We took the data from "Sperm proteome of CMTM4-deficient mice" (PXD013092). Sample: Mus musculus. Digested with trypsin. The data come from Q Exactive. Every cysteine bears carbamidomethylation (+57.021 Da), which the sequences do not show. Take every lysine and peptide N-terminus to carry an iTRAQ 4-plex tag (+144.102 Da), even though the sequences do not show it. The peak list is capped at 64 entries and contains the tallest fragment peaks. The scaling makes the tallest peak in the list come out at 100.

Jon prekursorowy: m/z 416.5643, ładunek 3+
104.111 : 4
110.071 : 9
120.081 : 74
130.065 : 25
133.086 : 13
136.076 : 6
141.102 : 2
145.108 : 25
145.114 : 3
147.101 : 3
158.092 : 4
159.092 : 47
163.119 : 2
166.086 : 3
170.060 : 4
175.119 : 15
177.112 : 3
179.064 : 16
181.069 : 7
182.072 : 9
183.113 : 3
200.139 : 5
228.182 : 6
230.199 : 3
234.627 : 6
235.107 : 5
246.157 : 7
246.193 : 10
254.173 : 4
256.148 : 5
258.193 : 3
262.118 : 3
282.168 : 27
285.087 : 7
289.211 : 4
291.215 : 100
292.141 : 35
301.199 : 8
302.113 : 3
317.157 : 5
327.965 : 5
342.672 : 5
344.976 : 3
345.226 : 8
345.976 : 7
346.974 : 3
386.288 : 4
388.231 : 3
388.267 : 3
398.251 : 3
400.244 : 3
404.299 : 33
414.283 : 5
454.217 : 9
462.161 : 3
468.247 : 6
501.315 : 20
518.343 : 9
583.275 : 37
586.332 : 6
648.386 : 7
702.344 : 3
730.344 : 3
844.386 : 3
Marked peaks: 291.215 y1; 404.299 y2; 518.343 y3; 282.168 b1; 468.247 b2; 234.627 b2++; 583.275 b3; 292.141 b3++; 730.344 b4; 844.386 b5; 386.288 y2-H2O; 501.315 y3-NH3; 648.386 y4-NH3; 254.173 a1; 702.344 a4; 262.118 int FN; 302.113 int WD; 110.071 imm H; 120.081 imm F; 159.092 imm W; 145.108 tag ion
Proposed peptide: HWDFNIK
Match confidence: 99%
Calculated mass: 1246.6702 Da
Precursor error: +0.7 ppm
Share of listed intensity explained: 64%
Protein: Phospholipase B-like 1 (Plbd1, Q8VCI0)
Protein positions: 261-267
Organism: Mus musculus
Observed mass: 1246.671 Da
Order not fixed by the main ion series: none